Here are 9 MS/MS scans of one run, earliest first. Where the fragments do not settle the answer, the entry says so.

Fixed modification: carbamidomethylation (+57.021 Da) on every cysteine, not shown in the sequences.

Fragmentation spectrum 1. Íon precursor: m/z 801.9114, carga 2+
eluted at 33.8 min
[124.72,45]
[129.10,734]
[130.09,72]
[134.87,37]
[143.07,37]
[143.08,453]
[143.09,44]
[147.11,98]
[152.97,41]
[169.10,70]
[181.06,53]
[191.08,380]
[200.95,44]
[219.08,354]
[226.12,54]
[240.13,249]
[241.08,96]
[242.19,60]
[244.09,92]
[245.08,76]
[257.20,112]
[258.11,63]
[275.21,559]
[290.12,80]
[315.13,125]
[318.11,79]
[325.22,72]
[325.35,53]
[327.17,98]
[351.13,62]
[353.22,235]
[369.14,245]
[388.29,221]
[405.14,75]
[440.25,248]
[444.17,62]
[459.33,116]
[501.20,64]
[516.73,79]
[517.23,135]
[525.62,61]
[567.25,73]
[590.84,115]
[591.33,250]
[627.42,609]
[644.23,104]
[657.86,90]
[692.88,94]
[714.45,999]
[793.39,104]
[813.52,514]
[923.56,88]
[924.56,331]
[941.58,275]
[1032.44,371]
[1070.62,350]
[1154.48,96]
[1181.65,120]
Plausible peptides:
#1 SMADQEQVSPAAIKK - almost certain, 99%
Calculated monoisotopic mass: 1601.8083 Da; Matched intensity: 79%; Bonds covered: 12 of 14; Source protein: Pyrroline-5-carboxylate reductase 1, mitochondrial (PYCR1, P32322); Taxon: Homo sapiens
Identified fragments: y1 = 147.11, y2 = 275.21, y3 = 388.29, y4 = 459.33, y6 = 627.42, y7 = 714.45, y8 = 813.52, y9 = 941.58, y10 = 1070.62, y13^2 = 692.88, b2 = 219.08, b3 = 290.12, b4 = 405.14, y1-18 = 129.10, y1-17 = 130.09, y2-18 = 257.20, y9-18 = 923.56, y9-17 = 924.56, y11-17 = 1181.65, y11-18^2 = 590.84, y11-17^2 = 591.33, b6-18 = 644.23, a2 = 191.08, prec-17^2 = 793.39, int(AA) = 143.08, int(PA) = 169.10, int(PAA) = 240.13, int(IK) = 242.19, int(DQ) = 244.09, int(QE) = 258.11, int(ADQ) = 315.13, int(MAD) = 318.11, int(SPAA) = 327.17, int(PAAI) = 353.22, int(ADQE) = 444.17

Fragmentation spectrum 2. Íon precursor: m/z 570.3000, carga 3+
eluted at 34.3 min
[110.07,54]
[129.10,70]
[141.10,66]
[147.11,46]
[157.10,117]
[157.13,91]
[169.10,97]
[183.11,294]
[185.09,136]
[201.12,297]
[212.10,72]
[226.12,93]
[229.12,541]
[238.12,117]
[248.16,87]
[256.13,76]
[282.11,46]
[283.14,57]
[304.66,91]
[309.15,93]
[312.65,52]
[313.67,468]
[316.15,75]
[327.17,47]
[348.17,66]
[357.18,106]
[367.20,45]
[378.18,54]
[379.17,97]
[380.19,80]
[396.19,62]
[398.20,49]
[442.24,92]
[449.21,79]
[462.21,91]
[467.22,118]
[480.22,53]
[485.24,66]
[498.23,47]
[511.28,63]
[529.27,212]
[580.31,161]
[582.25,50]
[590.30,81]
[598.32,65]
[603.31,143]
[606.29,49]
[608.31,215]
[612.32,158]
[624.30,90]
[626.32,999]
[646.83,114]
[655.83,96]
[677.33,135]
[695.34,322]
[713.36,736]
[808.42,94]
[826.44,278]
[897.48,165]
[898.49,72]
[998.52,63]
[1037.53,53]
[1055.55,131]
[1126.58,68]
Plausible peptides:
#1 [Acetyl]-KLDSPAGTALSPSGHTK - almost certain, 98%
Calculated monoisotopic mass: 1707.8792 Da; Matched intensity: 80%; Bonds covered: 13 of 16; Source protein: Pyrroline-5-carboxylate reductase 1, mitochondrial (PYCR1, P32322); Taxon: Homo sapiens
Identified fragments: y1 = 147.11, y2 = 248.16, y4 = 442.24, y5 = 529.27, y6 = 626.32, y6^2 = 313.67, y7 = 713.36, y7^2 = 357.18, y8 = 826.44, y9 = 897.48, y10 = 998.52, y11 = 1055.55, y12 = 1126.58, y13^2 = 612.32, y14^2 = 655.83, y1-18 = 129.10, y3-18 = 367.20, y6-18 = 608.31, y6-18^2 = 304.66, y7-18 = 695.34, y7-18^2 = 348.17, y8-18 = 808.42, y11-18 = 1037.53, y13-18^2 = 603.31, y14-18^2 = 646.83, int(PA-28) = 141.10, int(SP-28) = 157.10, int(PA) = 169.10, int(LS-18) = 183.11, int(SP) = 185.09, int(LS) = 201.12, int(PAG) = 226.12, int(LD) = 229.12, int(SPA-18) = 238.12, int(SPA) = 256.13, int(LDS) = 316.15, int(PAGT) = 327.17, int(PSGH) = 379.17, int(PAGTA) = 398.20, int(PSGHT) = 480.22, imm(H) = 110.07

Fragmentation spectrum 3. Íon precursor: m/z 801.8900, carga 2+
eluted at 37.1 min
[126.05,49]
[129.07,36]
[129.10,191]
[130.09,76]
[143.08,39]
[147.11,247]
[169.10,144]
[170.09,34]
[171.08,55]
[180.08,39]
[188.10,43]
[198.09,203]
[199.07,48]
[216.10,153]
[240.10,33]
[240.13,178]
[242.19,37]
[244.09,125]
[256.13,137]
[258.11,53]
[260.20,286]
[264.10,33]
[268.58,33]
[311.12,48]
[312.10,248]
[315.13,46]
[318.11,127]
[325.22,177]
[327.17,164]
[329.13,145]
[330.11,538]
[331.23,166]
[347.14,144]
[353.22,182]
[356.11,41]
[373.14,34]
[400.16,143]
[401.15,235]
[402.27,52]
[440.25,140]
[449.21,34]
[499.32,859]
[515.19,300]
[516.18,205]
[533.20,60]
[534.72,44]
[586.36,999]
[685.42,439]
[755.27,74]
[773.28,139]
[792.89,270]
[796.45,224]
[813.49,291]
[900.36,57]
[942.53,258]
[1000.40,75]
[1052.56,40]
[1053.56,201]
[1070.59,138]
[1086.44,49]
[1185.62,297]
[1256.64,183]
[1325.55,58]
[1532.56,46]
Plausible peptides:
#1 QSMADQEQVSPAAIK - almost certain, 99%
Calculated monoisotopic mass: 1601.7719 Da; Matched intensity: 88%; Bonds covered: 13 of 14; Source protein: Pyrroline-5-carboxylate reductase 1, mitochondrial (PYCR1, P32322); Taxon: Homo sapiens
Identified fragments: y1 = 147.11, y2 = 260.20, y3 = 331.23, y4 = 402.27, y5 = 499.32, y6 = 586.36, y7 = 685.42, y8 = 813.49, y9 = 942.53, y10 = 1070.59, y11 = 1185.62, y12 = 1256.64, b2 = 216.10, b3 = 347.14, b5 = 533.20, y1-18 = 129.10, y1-17 = 130.09, y2-18 = 242.19, y8-17 = 796.45, y10-18 = 1052.56, y10-17 = 1053.56, b2-18 = 198.09, b2-17 = 199.07, b3-18 = 329.13, b3-17 = 330.11, b4-18 = 400.16, b4-17 = 401.15, b5-18 = 515.19, b5-17 = 516.18, b7-17 = 773.28, b8-18 = 900.36, b9-17 = 1000.40, b10-18 = 1086.44, a2 = 188.10, prec-18^2 = 792.89, int(AA) = 143.08, int(PA) = 169.10, int(QE-18) = 240.10, int(PAA) = 240.13, int(DQ) = 244.09, int(SPA) = 256.13, int(QE) = 258.11, int(ADQ) = 315.13, int(MAD) = 318.11, int(SPAA) = 327.17, int(PAAI) = 353.22

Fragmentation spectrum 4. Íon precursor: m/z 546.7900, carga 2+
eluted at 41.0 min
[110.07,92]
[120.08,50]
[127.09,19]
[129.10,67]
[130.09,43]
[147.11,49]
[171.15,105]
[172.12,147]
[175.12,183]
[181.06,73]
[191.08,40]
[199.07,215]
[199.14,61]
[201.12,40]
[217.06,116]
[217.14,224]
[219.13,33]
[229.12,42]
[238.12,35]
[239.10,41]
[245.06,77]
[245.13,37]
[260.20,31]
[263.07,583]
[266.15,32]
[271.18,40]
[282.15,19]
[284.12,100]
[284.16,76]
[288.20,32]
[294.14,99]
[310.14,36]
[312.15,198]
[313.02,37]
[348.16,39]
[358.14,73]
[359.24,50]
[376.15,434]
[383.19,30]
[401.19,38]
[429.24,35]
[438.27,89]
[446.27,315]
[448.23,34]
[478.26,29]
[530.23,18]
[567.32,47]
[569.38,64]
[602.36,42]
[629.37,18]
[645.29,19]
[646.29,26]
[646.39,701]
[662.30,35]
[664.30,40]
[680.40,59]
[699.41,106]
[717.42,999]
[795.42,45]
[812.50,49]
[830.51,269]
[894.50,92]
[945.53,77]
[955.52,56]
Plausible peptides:
#1 M[Oxidation]DLATVSALR - almost certain, 99%
Calculated monoisotopic mass: 1091.5645 Da; Matched intensity: 66%; Bonds covered: 8 of 9; Source protein: Pyrroline-5-carboxylate reductase 1, mitochondrial (PYCR1, P32322); Taxon: Homo sapiens
Identified fragments: y1 = 175.12, y2 = 288.20, y3 = 359.24, y4 = 446.27, y6 = 646.39, y7 = 717.42, y8 = 830.51, y9 = 945.53, b2 = 263.07, b3 = 376.15, y2-17 = 271.18, y4-17 = 429.24, y7-18 = 699.41, y8-18 = 812.50, b2-64 = 199.07, b2-18 = 245.06, b3-64 = 312.15, b3-18 = 358.14, b4-64 = 383.19, b5-18 = 530.23, a3 = 348.16, int(TV) = 201.12, int(DL) = 229.12

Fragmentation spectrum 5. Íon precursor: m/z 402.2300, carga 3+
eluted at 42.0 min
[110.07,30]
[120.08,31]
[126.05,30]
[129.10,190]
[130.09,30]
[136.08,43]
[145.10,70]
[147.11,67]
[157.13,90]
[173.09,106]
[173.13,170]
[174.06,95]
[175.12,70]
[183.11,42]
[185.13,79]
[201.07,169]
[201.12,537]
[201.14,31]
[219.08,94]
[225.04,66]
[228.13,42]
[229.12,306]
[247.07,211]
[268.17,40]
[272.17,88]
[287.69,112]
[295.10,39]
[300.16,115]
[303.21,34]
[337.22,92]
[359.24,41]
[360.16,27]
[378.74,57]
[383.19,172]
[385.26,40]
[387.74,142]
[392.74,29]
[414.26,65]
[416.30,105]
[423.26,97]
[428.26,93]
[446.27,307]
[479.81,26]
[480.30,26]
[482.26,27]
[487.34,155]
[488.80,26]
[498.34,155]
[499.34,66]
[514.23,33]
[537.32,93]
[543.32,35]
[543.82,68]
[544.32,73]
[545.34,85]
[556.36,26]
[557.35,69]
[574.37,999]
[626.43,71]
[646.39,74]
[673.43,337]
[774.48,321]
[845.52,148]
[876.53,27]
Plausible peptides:
#1 MDLATVSALRK - almost certain, 99%
Calculated monoisotopic mass: 1203.6645 Da; Matched intensity: 71%; Bonds covered: 10 of 10; Source protein: Pyrroline-5-carboxylate reductase 1, mitochondrial (PYCR1, P32322); Taxon: Homo sapiens
Identified fragments: y1 = 147.11, y2 = 303.21, y3 = 416.30, y4 = 487.34, y5 = 574.37, y5^2 = 287.69, y6 = 673.43, y6^2 = 337.22, y7 = 774.48, y7^2 = 387.74, y8 = 845.52, y8^2 = 423.26, y9^2 = 479.81, y10^2 = 537.32, b2 = 247.07, b3 = 360.16, y1-18 = 129.10, y1-17 = 130.09, y5-18 = 556.36, y5-17 = 557.35, y7-18^2 = 378.74, y8-18^2 = 414.26, b5-18 = 514.23, a2 = 219.08, int(AT-28) = 145.10, int(LA-28) = 157.13, int(AT) = 173.09, int(TV-28) = 173.13, int(TV-18) = 183.11, int(LA) = 185.13, int(TV) = 201.12, int(DL) = 229.12, int(DLA) = 300.16, int(SALR) = 428.26

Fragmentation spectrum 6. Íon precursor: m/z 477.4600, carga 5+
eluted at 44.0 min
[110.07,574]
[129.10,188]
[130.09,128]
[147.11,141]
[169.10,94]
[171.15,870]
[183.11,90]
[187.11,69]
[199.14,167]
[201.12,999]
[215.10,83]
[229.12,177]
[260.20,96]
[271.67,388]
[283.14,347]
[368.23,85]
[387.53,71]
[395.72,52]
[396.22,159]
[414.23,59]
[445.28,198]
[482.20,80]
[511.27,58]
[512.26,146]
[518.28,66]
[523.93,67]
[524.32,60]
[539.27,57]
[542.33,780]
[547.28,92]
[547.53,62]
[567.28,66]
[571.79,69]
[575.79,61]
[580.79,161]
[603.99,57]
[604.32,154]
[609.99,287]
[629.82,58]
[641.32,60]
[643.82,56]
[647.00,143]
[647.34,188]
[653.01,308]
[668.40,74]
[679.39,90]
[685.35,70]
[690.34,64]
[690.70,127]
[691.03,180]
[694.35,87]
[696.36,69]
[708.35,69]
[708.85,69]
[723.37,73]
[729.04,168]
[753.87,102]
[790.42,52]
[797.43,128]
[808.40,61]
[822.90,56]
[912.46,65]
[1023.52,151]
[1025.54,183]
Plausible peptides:
#1 [Acetyl]-AQALLGAAKMLLHSEQHPGQLK - highly likely, 90%
Calculated monoisotopic mass: 2382.2842 Da; Matched intensity: 38%; Bonds covered: 7 of 21; Source protein: Pyrroline-5-carboxylate reductase 1, mitochondrial (PYCR1, P32322); Taxon: Homo sapiens
Identified fragments: y1 = 147.11, y2 = 260.20, y4 = 445.28, y5 = 542.33, y5^2 = 271.67, y6 = 679.39, y9 = 1023.52, y9^2 = 512.26, y10^2 = 580.79, y10^3 = 387.53, y1-18 = 129.10, y1-17 = 130.09, y7-17 = 790.42, y7-17^2 = 395.72, y10-18^2 = 571.79, int(PGQ) = 283.14, int(PGQL) = 396.22, int(HSEQ) = 482.20, imm(H) = 110.07

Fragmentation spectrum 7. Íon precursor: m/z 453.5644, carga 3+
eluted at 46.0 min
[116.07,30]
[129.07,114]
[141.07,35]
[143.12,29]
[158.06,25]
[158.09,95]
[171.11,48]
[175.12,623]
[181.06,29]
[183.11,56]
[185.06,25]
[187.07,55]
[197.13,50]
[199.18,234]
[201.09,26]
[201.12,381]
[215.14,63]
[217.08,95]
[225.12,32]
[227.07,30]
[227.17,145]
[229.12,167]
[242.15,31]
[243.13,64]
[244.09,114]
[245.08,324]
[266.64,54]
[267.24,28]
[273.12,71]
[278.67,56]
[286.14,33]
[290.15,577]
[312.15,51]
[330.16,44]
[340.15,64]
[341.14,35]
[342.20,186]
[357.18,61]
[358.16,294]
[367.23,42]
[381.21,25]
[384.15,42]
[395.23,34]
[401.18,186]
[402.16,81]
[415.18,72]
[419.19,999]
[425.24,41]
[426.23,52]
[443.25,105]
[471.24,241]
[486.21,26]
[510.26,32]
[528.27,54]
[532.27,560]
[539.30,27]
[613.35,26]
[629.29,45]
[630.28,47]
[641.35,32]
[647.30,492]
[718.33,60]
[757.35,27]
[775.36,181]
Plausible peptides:
#1 ILDEIGADIEDR - almost certain, 99%
Calculated monoisotopic mass: 1357.6725 Da; Matched intensity: 89%; Bonds covered: 10 of 11; Source protein: Pyrroline-5-carboxylate reductase 1, mitochondrial (PYCR1, P32322); Taxon: Homo sapiens
Identified fragments: y1 = 175.12, y2 = 290.15, y3 = 419.19, y4 = 532.27, y4^2 = 266.64, y5 = 647.30, y6 = 718.33, y7 = 775.36, b2 = 227.17, b3 = 342.20, b4 = 471.24, b6 = 641.35, y1-17 = 158.09, y2-17 = 273.12, y3-18 = 401.18, y3-17 = 402.16, y3-18^2 = 201.09, y5-18 = 629.29, y5-17 = 630.28, y7-18 = 757.35, a2 = 199.18, a4 = 443.25, a6 = 613.35, int(GA) = 129.07, int(IG-28) = 143.12, int(IG) = 171.11, int(AD) = 187.07, int(LD-28) = 201.12, int(EI-28) = 215.14, int(DE-28) = 217.08, int(EI-18) = 225.12, int(DE-18) = 227.07, int(LD) = 229.12, int(IGA) = 242.15, int(EI) = 243.13, int(GAD) = 244.09, int(DE) = 245.08, int(LDE-18) = 340.15, int(IGAD) = 357.18, int(LDE) = 358.16, int(DEIG) = 415.18

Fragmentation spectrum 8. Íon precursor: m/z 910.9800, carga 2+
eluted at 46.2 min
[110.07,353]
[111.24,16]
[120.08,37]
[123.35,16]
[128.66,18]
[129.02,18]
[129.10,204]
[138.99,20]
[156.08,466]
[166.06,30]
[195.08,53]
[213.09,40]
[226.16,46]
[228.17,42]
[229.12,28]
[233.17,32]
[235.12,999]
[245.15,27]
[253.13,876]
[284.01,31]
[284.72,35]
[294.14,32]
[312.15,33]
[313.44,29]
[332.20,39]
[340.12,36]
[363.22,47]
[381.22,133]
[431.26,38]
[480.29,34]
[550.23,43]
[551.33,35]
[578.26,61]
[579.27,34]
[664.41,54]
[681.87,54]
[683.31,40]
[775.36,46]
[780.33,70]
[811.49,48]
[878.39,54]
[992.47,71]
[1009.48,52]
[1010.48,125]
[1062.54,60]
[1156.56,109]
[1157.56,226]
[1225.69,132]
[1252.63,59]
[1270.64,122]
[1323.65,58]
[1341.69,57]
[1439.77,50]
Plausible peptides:
#1 ETVQ[Deamidated]HSDVLFLAVKPH - almost certain, 99%
Calculated monoisotopic mass: 1819.9468 Da; Matched intensity: 82%; Bonds covered: 10 of 15; Source protein: Pyrroline-5-carboxylate reductase 1, mitochondrial (PYCR1, P32322); Taxon: Homo sapiens
Identified fragments: y1 = 156.08, y2 = 253.13, y3 = 381.22, y4 = 480.29, y5 = 551.33, y6 = 664.41, y7 = 811.49, y11 = 1225.69, y12^2 = 681.87, b6 = 683.31, b9 = 1010.48, b10 = 1157.56, b10^2 = 579.27, b11 = 1270.64, b12 = 1341.69, y2-18 = 235.12, y3-18 = 363.22, b2-18 = 213.09, b3-18 = 312.15, b5-18 = 578.26, b7-18 = 780.33, b9-18 = 992.47, b11-18 = 1252.63, b12-18 = 1323.65, int(KP) = 226.16, int(VK) = 228.17, int(VQ[Deamidated]) = 229.12, int(FLA) = 332.20, int(HSD) = 340.12, int(FLAV) = 431.26, imm(H) = 110.07, imm(F) = 120.08

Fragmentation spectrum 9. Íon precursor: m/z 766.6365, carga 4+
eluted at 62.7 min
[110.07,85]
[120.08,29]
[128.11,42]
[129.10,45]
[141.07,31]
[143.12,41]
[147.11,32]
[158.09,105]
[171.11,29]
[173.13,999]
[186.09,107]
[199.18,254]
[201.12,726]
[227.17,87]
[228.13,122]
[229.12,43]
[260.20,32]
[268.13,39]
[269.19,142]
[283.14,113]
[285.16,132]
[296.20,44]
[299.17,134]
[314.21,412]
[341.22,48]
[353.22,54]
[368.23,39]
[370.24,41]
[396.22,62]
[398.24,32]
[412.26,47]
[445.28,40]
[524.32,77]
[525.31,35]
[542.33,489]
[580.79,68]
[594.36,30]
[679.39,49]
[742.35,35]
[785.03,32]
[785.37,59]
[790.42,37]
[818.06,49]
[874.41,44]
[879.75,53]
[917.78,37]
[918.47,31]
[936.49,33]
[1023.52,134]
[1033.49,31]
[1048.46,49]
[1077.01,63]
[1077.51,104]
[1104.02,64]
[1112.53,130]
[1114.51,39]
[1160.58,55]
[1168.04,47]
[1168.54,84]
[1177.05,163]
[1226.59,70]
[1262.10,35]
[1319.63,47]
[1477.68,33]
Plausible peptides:
#1 SLLINAVEASCIRTRELQ[Deamidated]SMADQEKIS - about even, 55%
#2 SLLINAVEASCIRTRELQSMADQ[Deamidated]EKIS - less likely, 35%
Localization is not certain.
Source protein: Pyrroline-5-carboxylate reductase 2 (PYCR2, Q96C36); Taxon: Homo sapiens
Identified fragments (best match): y17^2 = 1033.49, y18^2 = 1077.01, y19^2 = 1112.53, y20^2 = 1177.05, y20^3 = 785.03, y21^2 = 1226.59, y21^3 = 818.06, y22^2 = 1262.10, y23^3 = 879.75, b2 = 201.12, b3 = 314.21, y19-17^2 = 1104.02, y20-18^2 = 1168.04, y20-17^2 = 1168.54, b3-18 = 296.20, b6-18 = 594.36, a2 = 173.13, int(AV-28) = 143.12, int(NA-28) = 158.09, int(AV) = 171.11, int(NA) = 186.09, int(LL-28) = 199.18, int(LL) = 227.17, int(IN) = 228.13, int(VE) = 229.12, int(NAV) = 285.16, int(INA) = 299.17, int(LIN) = 341.22, y20^3+i = 785.37, y18^2+i = 1077.51

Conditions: The origin of the sample is Homo sapiens. Fragmentation: HCD.